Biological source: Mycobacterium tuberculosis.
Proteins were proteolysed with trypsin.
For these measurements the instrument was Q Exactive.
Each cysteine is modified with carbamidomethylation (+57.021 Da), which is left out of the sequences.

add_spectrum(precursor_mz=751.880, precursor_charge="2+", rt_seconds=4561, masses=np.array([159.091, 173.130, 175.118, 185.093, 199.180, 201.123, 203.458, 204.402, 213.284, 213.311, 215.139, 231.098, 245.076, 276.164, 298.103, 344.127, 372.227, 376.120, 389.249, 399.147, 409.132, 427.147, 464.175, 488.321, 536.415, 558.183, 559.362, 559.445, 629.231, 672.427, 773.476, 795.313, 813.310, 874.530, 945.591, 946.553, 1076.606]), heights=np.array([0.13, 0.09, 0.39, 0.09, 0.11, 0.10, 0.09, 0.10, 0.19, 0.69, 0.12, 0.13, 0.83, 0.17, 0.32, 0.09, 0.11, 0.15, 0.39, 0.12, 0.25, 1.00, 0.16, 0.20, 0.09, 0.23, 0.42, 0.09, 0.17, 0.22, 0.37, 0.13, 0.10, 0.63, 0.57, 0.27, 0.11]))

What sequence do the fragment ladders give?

Taking the precursor at m/z 751.880 with its charge of 2+, we get a neutral mass of 1501.745 Da.

y fragments, read from the C-terminus, starting with one water and one proton (19.018):
y1 175.118: +156.100 = R
y2 276.164: +101.046 = T
y3 389.249: +113.085 = L/I
y4 488.321: +99.072 = V
y5 559.362: +71.041 = A
y6 672.427: +113.065 = L/I
y7 773.476: +101.049 = T
y8 874.530: +101.054 = T
y10 1076.606: +202.076 = a mass that would fit A + M, or D + S, or T + T
From: last y ion; to: whole peptide (MH+); difference: 426.15 = an unread stretch

With a proton (1.007) as the starting point, the b ladder from the N-terminus reads:
b(n) 298.103: +297.096 = a mass that would fit C(+57.02) + H
b(n) 427.147: +129.044 = E
b(n) 558.183: +131.036 = M
b(n) 629.231: +71.048 = A

Result: <gap 297.096>EMATTLAVLTR, incomplete where a mass is shown. I and L are not distinguished.

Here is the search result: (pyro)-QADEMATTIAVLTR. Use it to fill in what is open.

297.096: (pyro)-QAD, 297.096 by calculation
Its calculated mass is 1501.745 Da, and the precursor gives 1501.745.

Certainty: 99%
Identified fragments: y(1) = 175.118, TI internal = 215.139, DE internal = 245.076, y(2) = 276.164, b(3) = 298.103, y(3)-NH3 = 372.227, y(3) = 389.249, a(4) = 399.147, b(4)-H2O = 409.132, b(4) = 427.147, y(4) = 488.321, b(5) = 558.183, y(5) = 559.362, b(6) = 629.231, y(6) = 672.427, y(7) = 773.476, b(8)-H2O = 813.310, y(8) = 874.530, y(9) = 945.591, y(10) = 1076.606